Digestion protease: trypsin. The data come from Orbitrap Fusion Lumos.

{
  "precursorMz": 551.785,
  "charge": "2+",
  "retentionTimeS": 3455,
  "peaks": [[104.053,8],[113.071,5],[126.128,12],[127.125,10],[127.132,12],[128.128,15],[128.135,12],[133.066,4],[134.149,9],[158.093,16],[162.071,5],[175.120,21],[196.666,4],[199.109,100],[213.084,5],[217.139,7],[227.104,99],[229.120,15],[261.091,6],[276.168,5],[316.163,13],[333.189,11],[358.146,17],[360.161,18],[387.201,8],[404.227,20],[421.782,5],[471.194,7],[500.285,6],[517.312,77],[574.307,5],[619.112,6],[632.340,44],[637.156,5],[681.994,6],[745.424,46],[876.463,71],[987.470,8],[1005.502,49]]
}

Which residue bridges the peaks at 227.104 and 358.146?
For a gap of 131.042, the match is methionine (M), with residue mass 131.040.

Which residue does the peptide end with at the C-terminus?
It is arginine (R).

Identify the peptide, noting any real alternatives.
PEMLDLAGTR
How sure: confident

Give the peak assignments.
ion	m/z
M immonium	104.053
y1-NH3	158.093
y1	175.120
a2	199.109
b2	227.104
internal-LD	229.120
internal-EM	261.091
y2	276.168
y3-NH3	316.163
y3	333.189
b3	358.146
internal-MLD	360.161
y4-NH3	387.201
y4	404.227
y5-NH3	500.285
y5	517.312
y6	632.340
y7	745.424
y8	876.463
y9	1005.502

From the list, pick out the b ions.
b2 and b3.

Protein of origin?
Microtubule-associated protein 2 (Map2, P20357), residues 809 to 818.

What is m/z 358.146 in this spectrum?
m/z 358.146 corresponds to b3, i.e. the first 3 residues (PEM), charge 1+.

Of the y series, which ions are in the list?
y1, y2, y3, y4, y5, y6, y7, y8 and y9.